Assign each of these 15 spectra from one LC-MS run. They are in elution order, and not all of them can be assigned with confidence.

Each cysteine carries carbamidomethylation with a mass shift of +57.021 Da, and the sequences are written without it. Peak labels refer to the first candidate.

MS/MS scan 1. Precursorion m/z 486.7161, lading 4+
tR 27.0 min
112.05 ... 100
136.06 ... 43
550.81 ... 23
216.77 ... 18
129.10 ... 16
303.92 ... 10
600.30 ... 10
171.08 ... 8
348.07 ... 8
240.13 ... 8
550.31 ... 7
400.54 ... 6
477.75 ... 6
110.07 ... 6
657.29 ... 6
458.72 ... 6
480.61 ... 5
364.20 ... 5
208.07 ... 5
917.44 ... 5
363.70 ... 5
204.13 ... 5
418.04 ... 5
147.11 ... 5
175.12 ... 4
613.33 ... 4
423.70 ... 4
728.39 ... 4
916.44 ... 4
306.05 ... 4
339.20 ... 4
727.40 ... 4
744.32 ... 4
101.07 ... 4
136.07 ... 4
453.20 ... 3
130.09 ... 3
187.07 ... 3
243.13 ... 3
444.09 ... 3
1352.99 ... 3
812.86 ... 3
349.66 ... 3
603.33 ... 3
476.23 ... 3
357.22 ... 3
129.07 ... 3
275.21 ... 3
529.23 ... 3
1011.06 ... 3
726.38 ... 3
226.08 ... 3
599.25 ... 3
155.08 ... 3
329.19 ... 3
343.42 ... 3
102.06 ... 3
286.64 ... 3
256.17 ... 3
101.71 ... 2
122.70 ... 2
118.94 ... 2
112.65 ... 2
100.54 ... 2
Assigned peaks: none
Peptide call: none found
Precursor neutral mass: 1942.835 Da

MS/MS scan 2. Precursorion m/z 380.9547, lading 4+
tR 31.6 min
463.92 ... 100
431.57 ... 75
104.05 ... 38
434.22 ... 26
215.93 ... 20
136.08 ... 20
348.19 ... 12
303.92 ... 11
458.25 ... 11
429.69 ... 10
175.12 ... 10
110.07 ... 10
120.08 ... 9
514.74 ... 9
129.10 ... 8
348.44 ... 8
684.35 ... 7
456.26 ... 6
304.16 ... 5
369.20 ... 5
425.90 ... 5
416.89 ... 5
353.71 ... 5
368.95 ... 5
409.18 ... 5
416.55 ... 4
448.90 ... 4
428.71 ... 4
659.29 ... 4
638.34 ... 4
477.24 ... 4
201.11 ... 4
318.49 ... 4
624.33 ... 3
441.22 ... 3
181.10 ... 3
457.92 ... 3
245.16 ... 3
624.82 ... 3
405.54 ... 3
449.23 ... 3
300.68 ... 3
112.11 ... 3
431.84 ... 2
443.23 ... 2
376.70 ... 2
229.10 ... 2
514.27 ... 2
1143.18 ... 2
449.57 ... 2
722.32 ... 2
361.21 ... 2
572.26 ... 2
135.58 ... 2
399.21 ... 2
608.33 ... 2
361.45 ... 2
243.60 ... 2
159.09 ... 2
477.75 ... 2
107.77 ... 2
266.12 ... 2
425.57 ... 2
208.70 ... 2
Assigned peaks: none
Peptide call: no peptide assigned
Precursor neutral mass: 1519.790 Da

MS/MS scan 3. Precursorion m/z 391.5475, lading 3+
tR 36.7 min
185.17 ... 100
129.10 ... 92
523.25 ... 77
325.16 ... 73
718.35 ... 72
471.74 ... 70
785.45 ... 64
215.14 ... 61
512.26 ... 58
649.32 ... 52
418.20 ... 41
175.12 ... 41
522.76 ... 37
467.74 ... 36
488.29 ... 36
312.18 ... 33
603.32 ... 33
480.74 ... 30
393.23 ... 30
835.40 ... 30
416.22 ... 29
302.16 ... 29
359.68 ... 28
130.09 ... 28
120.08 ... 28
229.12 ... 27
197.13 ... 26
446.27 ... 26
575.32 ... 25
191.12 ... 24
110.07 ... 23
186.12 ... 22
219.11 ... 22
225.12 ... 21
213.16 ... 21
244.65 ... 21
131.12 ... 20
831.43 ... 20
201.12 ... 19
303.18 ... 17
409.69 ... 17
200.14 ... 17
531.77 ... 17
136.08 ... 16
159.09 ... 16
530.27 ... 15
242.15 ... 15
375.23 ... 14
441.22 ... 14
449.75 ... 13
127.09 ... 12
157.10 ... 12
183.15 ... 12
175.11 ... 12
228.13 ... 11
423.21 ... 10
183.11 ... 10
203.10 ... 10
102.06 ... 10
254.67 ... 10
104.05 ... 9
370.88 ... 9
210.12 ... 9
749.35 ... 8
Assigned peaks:
y1 +R 175.12
y5 718.35
y5++ 359.68
y6 +L 831.43
y6++ 416.22
y7++ +E 480.74
b2 +VL 213.16
y7-H2O++ 471.74
a2 185.17
imm. E 102.06
Peptide call: VLELEERER
How sure: 0.65
Competing matches: other - 0.35
Precursor neutral mass: 1171.621 Da
Another precursor seems to contribute: IQVWHAEHR (3+, m/z 392.54): b2 242.15, y2 312.18, y3 441.22, y4 512.26, y5 649.32, y6 835.40

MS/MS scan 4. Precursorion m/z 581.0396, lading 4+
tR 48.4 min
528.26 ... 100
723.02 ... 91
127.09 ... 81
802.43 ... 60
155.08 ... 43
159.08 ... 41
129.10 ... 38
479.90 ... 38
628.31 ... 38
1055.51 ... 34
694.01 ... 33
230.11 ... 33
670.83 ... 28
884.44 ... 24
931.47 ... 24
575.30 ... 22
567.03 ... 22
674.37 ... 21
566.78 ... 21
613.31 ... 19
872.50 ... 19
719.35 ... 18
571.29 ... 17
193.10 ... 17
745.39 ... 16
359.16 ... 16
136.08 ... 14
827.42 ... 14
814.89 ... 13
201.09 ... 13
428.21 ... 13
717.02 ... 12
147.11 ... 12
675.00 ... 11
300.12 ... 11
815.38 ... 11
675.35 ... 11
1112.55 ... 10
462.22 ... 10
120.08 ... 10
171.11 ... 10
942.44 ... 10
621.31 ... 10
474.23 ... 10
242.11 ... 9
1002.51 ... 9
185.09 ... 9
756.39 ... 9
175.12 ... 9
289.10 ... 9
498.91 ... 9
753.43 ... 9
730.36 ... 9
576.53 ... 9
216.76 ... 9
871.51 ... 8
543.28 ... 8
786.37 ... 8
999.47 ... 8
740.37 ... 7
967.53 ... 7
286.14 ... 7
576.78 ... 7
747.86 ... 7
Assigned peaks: none
Peptide call: no reliable match
Precursor neutral mass: 2320.129 Da
Part of the spectrum fits: TGAEGAVLDEAK (2+, m/z 580.79): y1 147.11, b2 159.08, b3 230.11, b4 359.16, y4 462.22, y5 575.30, y6 674.37, y8 802.43, y9 931.47, y10 1002.51

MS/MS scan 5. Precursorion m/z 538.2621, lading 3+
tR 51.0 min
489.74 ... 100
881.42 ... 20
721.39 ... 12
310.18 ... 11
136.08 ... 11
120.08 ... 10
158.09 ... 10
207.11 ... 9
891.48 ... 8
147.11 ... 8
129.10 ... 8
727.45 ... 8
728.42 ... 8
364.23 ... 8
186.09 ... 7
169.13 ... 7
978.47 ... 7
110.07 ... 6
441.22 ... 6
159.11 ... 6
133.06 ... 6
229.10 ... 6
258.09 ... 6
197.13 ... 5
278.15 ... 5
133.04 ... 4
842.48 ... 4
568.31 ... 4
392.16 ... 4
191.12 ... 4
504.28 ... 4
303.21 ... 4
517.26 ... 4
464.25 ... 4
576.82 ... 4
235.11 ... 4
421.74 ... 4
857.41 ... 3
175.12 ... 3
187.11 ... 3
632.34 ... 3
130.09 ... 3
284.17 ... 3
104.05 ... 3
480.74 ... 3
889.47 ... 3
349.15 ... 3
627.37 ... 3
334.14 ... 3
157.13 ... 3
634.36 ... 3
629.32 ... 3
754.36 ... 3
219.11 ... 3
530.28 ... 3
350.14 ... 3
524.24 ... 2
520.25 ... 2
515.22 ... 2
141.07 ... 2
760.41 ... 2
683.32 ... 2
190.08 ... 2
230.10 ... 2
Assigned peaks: none
Peptide call: unassigned
Precursor neutral mass: 1611.764 Da

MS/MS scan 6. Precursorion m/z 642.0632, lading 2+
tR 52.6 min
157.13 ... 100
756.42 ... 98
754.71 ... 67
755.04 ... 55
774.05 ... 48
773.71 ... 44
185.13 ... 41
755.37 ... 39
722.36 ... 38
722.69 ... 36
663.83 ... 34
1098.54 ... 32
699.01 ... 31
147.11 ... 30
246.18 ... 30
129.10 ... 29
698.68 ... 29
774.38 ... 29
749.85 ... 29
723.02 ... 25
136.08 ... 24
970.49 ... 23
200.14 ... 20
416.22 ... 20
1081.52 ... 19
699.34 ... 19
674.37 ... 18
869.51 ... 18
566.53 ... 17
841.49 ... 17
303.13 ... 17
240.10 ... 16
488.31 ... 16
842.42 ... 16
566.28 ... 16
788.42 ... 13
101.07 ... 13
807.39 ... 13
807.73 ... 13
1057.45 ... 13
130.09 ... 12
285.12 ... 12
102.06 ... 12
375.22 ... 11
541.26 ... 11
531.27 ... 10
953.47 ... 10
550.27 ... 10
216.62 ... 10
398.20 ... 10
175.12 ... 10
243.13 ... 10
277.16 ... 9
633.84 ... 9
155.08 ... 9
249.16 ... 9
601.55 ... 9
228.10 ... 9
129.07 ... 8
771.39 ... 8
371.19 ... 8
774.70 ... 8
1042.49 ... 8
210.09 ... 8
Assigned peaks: none
Peptide call: unknown
Precursor neutral mass: 1282.112 Da

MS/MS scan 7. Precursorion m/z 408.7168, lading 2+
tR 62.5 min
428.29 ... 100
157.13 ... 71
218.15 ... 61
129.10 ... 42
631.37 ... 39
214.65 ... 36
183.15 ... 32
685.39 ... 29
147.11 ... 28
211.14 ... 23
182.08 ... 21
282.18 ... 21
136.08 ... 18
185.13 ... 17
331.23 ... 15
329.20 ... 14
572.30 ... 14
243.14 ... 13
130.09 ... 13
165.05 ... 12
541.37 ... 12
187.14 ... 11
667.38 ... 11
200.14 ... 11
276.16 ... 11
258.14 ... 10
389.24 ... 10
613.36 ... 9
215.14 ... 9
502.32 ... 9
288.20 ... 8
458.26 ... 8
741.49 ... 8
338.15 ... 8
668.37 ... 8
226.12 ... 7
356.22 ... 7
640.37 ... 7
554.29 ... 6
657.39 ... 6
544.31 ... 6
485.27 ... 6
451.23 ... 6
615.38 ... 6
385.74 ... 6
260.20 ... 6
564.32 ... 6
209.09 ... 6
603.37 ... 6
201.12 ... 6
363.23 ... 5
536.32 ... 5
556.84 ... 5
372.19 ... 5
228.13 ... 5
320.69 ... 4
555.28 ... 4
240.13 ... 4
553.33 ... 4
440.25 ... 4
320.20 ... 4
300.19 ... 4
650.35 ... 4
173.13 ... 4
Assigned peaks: none
Peptide call: no reliable match
Precursor neutral mass: 815.419 Da
Part of the spectrum fits: INKESLLPIAK (3+, m/z 409.26): y1 147.11, y2 218.15, b2 228.13, y3 331.23, y4 428.29, b4 485.27, y5 541.37, b5 572.30, b6 685.39, y7 741.49

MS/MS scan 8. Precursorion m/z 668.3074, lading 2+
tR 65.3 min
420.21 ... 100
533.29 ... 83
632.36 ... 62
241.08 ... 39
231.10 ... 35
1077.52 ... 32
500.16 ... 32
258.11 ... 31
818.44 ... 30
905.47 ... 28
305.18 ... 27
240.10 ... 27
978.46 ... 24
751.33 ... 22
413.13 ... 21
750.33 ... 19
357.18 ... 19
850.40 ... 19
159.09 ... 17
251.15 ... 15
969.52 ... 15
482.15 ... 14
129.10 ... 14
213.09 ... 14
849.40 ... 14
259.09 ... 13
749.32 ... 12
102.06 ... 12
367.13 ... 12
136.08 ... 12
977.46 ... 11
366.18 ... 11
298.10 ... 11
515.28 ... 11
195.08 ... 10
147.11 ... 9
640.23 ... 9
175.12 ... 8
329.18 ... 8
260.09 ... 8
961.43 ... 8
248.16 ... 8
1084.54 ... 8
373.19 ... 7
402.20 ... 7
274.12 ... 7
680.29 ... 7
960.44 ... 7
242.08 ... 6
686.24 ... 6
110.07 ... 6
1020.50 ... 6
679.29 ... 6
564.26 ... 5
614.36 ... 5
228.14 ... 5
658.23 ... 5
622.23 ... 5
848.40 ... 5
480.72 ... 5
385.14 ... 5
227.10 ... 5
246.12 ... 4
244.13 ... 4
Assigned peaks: none
Peptide call: unknown
Precursor neutral mass: 1334.600 Da

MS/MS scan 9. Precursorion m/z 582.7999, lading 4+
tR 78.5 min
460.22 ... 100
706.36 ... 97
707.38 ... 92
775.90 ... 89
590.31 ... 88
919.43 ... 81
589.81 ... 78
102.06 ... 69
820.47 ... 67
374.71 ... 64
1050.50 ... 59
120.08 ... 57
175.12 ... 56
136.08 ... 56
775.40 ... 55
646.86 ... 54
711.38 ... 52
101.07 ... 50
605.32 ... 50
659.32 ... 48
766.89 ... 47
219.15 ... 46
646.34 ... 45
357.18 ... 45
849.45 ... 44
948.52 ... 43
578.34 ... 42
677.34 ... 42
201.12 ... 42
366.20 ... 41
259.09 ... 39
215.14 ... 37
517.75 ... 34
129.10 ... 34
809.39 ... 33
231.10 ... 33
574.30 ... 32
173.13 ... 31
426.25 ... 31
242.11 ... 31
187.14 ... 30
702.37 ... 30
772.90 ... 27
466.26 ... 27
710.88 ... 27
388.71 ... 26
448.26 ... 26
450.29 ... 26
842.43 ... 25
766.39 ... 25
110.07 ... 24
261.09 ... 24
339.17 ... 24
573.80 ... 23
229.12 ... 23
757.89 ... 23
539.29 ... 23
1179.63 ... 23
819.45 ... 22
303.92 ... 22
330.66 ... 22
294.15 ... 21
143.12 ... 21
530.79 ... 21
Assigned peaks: none
Peptide call: unassigned
Precursor neutral mass: 2327.170 Da

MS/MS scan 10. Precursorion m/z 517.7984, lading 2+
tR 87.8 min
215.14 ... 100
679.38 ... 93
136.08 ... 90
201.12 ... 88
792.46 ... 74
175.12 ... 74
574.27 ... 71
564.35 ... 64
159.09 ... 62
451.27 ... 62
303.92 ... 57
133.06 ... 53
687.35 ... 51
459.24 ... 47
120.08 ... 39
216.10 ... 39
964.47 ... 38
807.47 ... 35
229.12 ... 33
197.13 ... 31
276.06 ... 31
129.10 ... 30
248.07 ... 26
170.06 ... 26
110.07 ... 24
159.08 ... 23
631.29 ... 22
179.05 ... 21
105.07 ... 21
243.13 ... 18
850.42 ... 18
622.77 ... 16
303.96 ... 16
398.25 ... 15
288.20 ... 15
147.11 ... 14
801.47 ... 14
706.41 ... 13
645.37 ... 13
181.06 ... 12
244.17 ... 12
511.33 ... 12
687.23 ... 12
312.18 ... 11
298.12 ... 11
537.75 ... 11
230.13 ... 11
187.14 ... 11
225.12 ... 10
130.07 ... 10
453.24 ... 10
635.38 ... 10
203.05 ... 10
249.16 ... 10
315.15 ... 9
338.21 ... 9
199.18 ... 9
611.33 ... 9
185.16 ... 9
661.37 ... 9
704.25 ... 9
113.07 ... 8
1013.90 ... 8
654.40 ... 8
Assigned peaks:
y1 +R 175.12
y2 +I 288.20
y3 +Y 451.27
y4 +L 564.35
y6 +EV 792.46
b2 +EI 243.13
b2-H2O 225.12
b4-H2O 453.24
a2 215.14
imm. Y 136.08
Peptide call: EIEVLYIR
How sure: 0.85
Competing matches: other - 0.15
Precursor error: +1.4 ppm
Protein's organism: Mus musculus
Precursor neutral mass: 1033.582 Da

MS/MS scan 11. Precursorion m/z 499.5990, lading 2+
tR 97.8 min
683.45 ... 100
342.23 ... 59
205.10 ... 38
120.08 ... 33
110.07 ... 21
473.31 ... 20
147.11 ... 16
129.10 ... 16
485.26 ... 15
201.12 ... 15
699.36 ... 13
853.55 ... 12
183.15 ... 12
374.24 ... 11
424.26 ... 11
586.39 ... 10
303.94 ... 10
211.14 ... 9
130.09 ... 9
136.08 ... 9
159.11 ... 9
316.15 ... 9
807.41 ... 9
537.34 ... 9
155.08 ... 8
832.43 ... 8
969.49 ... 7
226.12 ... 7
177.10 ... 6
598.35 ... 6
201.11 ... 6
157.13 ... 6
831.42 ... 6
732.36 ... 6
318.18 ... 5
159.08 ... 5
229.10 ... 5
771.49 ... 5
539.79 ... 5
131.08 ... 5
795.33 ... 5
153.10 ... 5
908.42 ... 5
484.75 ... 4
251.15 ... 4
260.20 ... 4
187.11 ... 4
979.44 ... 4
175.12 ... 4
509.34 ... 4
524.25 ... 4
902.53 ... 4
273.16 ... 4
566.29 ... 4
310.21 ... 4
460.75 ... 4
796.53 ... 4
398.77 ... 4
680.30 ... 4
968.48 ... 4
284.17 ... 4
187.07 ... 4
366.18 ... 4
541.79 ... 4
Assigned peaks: none
Peptide call: unassigned
Precursor neutral mass: 997.183 Da

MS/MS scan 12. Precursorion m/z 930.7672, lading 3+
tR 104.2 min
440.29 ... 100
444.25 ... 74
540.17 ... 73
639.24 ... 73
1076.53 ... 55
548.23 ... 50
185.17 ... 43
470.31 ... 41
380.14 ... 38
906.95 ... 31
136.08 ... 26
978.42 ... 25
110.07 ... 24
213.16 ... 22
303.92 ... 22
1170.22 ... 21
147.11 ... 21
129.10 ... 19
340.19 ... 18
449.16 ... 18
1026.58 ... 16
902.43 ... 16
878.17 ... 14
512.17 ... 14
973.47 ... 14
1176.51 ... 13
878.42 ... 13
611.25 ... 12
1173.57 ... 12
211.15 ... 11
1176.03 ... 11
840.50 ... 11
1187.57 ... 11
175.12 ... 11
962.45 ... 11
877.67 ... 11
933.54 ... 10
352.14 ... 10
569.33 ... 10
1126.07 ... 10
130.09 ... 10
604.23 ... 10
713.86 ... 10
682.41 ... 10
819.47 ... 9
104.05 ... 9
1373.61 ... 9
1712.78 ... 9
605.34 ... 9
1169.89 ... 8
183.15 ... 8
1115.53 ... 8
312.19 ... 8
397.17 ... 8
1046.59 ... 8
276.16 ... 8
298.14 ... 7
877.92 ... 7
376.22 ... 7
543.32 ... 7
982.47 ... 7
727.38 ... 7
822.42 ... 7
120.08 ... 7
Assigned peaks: none
Peptide call: unidentified
Precursor neutral mass: 2789.280 Da

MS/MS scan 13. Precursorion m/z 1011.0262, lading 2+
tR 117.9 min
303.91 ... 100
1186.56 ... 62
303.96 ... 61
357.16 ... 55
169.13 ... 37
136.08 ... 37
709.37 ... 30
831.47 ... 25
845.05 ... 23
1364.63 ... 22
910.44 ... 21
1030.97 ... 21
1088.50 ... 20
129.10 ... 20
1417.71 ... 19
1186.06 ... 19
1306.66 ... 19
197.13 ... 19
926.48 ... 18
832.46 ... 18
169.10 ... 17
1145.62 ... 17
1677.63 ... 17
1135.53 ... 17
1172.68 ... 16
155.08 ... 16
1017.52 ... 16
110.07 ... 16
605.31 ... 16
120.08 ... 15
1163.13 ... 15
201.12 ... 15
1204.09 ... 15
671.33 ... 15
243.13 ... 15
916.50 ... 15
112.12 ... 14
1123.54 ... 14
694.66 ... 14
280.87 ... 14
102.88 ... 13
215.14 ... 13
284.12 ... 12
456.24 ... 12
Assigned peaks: none
Peptide call: not identified
Precursor neutral mass: 2020.038 Da

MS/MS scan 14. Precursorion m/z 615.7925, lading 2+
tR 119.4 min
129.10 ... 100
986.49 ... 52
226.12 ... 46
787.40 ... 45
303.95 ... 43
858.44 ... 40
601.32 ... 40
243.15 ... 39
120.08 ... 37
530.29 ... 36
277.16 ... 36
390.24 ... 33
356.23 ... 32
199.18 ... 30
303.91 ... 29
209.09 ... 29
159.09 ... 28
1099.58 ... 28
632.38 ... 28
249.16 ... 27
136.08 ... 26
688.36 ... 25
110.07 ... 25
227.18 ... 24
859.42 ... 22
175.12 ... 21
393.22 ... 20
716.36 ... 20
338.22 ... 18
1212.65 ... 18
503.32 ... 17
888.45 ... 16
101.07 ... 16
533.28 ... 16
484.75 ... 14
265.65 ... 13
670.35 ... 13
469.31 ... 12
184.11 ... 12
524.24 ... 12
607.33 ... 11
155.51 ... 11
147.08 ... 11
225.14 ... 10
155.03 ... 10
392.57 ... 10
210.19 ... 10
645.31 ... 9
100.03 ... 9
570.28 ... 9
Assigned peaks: none
Peptide call: none found
Precursor neutral mass: 1229.570 Da
Part of the spectrum fits: NKILYLIQAWAHAFR (3+, m/z 615.35): y1 175.12, b2 243.15, b3 356.23, y3 393.22, b4 469.31, y4 530.29, y5 601.32, b5 632.38, y6 787.40, y7 858.44, y8 986.49, y9 1099.58

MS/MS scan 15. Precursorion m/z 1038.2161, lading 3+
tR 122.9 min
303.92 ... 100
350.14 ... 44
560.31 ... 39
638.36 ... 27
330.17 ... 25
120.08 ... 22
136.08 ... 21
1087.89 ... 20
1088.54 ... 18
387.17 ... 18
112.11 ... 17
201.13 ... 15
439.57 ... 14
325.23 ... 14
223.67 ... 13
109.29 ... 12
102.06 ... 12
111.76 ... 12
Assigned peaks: none
Peptide call: no confident match
Precursor neutral mass: 3111.626 Da

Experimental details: The sample derives from Mus musculus. The sample: genotype: wild type; health: healthy. The protease here was trypsin. Fragmentation by HCD; spectra measured on Q Exactive HF-X.